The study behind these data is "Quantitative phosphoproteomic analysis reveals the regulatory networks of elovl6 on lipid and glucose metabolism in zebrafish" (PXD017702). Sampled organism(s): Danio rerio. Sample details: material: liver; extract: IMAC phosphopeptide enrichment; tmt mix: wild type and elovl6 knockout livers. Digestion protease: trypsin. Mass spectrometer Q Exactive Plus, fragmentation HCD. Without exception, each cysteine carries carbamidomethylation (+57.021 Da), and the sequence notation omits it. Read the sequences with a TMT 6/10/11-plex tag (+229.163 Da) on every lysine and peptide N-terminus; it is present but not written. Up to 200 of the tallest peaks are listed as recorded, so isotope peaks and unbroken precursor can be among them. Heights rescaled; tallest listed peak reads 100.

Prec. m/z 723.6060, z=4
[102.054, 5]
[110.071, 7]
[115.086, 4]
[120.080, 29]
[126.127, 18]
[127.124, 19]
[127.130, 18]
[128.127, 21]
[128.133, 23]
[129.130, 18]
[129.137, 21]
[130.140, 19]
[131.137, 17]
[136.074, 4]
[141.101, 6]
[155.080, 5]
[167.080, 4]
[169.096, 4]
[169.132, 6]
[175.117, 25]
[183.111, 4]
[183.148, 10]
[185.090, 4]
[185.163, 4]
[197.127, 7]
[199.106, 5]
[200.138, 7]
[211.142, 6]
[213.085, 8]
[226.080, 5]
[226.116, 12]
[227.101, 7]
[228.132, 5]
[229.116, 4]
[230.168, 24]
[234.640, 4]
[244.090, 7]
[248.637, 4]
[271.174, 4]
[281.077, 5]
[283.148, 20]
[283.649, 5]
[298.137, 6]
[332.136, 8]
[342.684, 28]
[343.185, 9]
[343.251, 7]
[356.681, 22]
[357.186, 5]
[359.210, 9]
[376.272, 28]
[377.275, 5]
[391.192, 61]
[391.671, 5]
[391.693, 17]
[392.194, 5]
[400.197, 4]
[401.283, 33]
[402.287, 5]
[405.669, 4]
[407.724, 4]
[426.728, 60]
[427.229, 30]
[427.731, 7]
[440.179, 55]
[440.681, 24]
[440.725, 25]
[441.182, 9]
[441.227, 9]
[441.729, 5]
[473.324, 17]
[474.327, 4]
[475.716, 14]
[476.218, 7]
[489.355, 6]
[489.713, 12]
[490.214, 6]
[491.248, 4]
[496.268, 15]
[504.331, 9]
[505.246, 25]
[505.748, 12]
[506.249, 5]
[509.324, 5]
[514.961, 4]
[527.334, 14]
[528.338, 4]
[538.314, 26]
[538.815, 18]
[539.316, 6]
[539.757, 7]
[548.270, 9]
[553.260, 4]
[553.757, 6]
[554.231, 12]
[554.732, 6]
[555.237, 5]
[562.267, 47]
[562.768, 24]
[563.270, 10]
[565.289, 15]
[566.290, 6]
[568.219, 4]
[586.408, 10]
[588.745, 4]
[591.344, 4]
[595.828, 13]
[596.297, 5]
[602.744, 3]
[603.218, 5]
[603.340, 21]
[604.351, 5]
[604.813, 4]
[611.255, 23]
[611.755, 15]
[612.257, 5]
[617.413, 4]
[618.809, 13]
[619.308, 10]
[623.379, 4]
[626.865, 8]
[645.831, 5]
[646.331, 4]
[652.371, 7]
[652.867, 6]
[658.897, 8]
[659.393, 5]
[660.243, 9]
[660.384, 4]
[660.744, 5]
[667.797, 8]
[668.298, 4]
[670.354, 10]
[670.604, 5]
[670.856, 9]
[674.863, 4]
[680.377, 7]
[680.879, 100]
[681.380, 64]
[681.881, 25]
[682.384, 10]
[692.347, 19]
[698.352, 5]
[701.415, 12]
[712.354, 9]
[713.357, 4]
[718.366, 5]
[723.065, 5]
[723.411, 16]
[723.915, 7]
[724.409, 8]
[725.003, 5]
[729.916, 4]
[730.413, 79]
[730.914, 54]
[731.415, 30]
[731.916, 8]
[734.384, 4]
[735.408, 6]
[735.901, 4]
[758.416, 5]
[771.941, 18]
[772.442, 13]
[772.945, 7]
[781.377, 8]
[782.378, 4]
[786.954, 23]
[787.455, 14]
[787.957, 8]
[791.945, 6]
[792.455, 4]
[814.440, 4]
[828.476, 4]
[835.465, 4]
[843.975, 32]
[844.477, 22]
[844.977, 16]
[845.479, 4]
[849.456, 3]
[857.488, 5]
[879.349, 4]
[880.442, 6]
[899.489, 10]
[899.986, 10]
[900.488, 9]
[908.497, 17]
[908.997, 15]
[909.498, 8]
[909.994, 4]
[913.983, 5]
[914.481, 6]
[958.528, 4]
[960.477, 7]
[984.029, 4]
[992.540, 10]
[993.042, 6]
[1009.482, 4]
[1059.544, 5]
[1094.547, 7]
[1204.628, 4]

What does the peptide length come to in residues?
Peptide length = 20 residues.

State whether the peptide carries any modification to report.
Yes, the peptide has phosphorylation on S3 and phosphorylation on S5.

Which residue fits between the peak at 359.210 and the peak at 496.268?
Gap: 137.058 | Match: histidine (H) | Residue mass: 137.059

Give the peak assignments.
175.12 y1 +R | 401.28 y3 +LL | 603.34 y5 +SD | 718.37 y6 +D | 538.31 y7^2 +K | 595.83 y8^2 +D | 652.37 y9^2 +L | 680.88 y10^2 +G | 730.41 y11^2 +V | 786.95 y12^2 +L | 843.98 y13^2 +N | 908.50 y14^2 +E | 359.21 b1 +E | 496.27 b2 +H | 248.64 b2^2 | 332.14 b3^2 +S(+79.97) | 405.67 b4^2 +F | 603.22 b7^2 +S(+79.97)VE | 660.24 b8^2 +N | 271.17 y2-NH3 | 835.47 y13-NH3^2 | 899.49 y14-H2O^2 | 992.54 y16-H3PO4^2 | 565.29 b3-H3PO4 | 283.15 b3-H3PO4^2 | 712.35 b4-H3PO4 | 356.68 b4-H3PO4^2 | 879.35 b5-H3PO4 | 440.18 b5-H3PO4^2 | 489.71 b6-H3PO4^2 | 554.23 b7-H3PO4^2 | 611.26 b8-H3PO4^2 | 667.80 b9-H3PO4^2 | 200.14 internal NL-CO | 226.08 internal EN-H2O | 228.13 internal NL | 229.12 internal VE | 244.09 internal EN | 102.05 imm. E | 110.07 imm. H | 120.08 imm. F | 230.17 tag ion | 126.13 tag reporter | 127.12 tag reporter | 127.13 tag reporter | 128.13 tag reporter | 128.13 tag reporter | 129.13 tag reporter | 129.14 tag reporter | 130.14 tag reporter | 131.14 tag reporter | 283.65 b3-H3PO4^2 isotope | 357.19 b4-H3PO4^2 isotope | 402.29 y3 isotope | 440.68 b5-H3PO4^2 isotope | 441.18 b5-H3PO4^2 2nd isotope | 490.21 b6-H3PO4^2 isotope | 538.82 y7^2 isotope | 539.32 y7^2 2nd isotope | 554.73 b7-H3PO4^2 isotope | 555.24 b7-H3PO4^2 2nd isotope | 566.29 b3-H3PO4 isotope | 611.76 b8-H3PO4^2 isotope | 612.26 b8-H3PO4^2 2nd isotope | 652.87 y9^2 isotope | 660.74 b8^2 isotope | 668.30 b9-H3PO4^2 isotope | 681.38 y10^2 isotope | 681.88 y10^2 2nd isotope | 682.38 y10^2 3rd isotope | 713.36 b4-H3PO4 isotope | 730.91 y11^2 isotope | 731.42 y11^2 2nd isotope | 731.92 y11^2 3rd isotope | 787.46 y12^2 isotope | 787.96 y12^2 2nd isotope | 844.48 y13^2 isotope | 844.98 y13^2 2nd isotope | 845.48 y13^2 3rd isotope | 899.99 y14-H2O^2 isotope | 900.49 y14-H2O^2 2nd isotope | 909.00 y14^2 isotope | 909.50 y14^2 2nd isotope | 909.99 y14^2 3rd isotope | 993.04 y16-H3PO4^2 isotope

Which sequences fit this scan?
EHS(+79.97)FS(+79.97)VENLVGLDKDSDLLR, probability 0.99

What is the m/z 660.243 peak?
Identity of m/z 660.243: b8^2 - the first 8 residues (EHSFSVEN), charge 2+.

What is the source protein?
Uncharacterized protein si:ch211-152p11.4 (si:ch211-152p11.4, A0AC58I0W3), residues 59 to 78.

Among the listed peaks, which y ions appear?
y1, y3, y5, y6, y7, y8, y9, y10, y11, y12, y13 and y14.

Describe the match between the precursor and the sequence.
The deviation from the calculated m/z of 723.6053 is +1.0 ppm.